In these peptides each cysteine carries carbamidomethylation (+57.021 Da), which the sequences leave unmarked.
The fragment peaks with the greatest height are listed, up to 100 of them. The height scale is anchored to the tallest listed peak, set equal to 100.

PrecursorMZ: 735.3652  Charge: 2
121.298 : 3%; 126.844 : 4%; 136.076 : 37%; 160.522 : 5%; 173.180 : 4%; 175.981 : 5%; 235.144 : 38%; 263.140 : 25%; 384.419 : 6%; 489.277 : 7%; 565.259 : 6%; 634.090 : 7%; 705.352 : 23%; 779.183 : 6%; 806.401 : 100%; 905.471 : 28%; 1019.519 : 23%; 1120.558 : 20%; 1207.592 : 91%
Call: VYSTNVTSENLSR
Estimated probability: 99%
Calculated mass: 1468.7158 Da
Intensity explained: 91%
Bond coverage: 7 of 12
Measured neutral mass: 1468.716 Da
Residues the ladder does not order: V1-Y2, S8-E9, N10-R13
Annotation:
immonium Y	136.076
a2	235.144
b2	263.140
y4	489.277
b5	565.259
y6	705.352
y7	806.401
y8	905.471
y9	1019.519
y10	1120.558
y11	1207.592

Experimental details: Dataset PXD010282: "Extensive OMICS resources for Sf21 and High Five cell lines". The study covers Spodoptera frugiperda and Trichoplusia ni. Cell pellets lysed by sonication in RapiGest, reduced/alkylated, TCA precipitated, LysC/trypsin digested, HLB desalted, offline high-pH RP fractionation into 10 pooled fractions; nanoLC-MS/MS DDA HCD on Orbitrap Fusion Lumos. Sample conditions: strain: High Five; material: cells; extract: tryptic peptides, high pH reversed-phase prefractionated; method: MaxQuant Andromeda peak list, HCD FTMS. Cleaved with trypsin. Peaks come from MaxQuant's processed lists, in which most multiply charged fragments are given as 1+.